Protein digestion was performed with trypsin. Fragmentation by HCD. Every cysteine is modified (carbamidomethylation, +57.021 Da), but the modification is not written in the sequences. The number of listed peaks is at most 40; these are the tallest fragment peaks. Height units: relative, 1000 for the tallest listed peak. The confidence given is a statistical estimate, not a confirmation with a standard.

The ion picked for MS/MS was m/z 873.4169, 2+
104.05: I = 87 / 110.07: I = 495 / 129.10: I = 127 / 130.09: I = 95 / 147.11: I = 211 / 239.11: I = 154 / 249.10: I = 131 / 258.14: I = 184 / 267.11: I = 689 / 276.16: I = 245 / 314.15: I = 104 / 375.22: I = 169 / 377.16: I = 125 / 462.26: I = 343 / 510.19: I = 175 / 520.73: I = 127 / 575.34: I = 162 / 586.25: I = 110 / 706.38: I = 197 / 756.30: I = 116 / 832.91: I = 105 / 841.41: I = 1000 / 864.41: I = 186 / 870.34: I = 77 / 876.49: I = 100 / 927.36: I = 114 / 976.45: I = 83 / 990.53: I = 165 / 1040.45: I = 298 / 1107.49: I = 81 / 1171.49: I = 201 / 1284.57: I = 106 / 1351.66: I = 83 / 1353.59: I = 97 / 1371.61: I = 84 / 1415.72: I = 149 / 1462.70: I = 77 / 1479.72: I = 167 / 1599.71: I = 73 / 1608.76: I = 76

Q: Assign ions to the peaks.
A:
- Imm-M, 104.05
- Imm-H, 110.07
- y1-H2O+, 129.10
- y1-NH3+, 130.09
- y1+, 147.11
- a2+, 239.11
- b2-H2O+, 249.10
- y2-H2O+, 258.14
- b2+, 267.11
- y2+, 276.16
- y3+, 375.22
- b3-H2O+, 377.16
- y4+, 462.26
- b4+, 510.19
- b9++, 520.73
- y5+, 575.34
- b10++, 586.25
- y6+, 706.38
- b6+, 756.30
- p-CH4SO++, 841.41
- p-H2O++, 864.41
- b7+, 870.34
- y8+, 876.49
- b8+, 927.36
- b9-CH4SO+, 976.45
- y9+, 990.53
- b9+, 1040.45
- b10-CH4SO+, 1107.49
- b10+, 1171.49
- b11+, 1284.57
- y12+, 1351.66
- b12-H2O+, 1353.59
- b12+, 1371.61
- y13-CH4SO+, 1415.72
- y13-NH3+, 1462.70
- y13+, 1479.72
- b14+, 1599.71
- y14+, 1608.76

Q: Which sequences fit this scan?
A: HEQDM(+15.99)VNGIMLSVEK (99%)

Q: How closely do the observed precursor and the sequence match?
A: Expected m/z 873.4135; deviation +3.9 ppm.

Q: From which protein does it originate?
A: Apolipoprotein B-100 (APOB, P04114), residues 746 to 760.

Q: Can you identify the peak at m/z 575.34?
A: The peak at m/z 575.34 belongs to y5+, i.e. the last 5 residues (LSVEK), charge 1+.

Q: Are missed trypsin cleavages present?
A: It has none.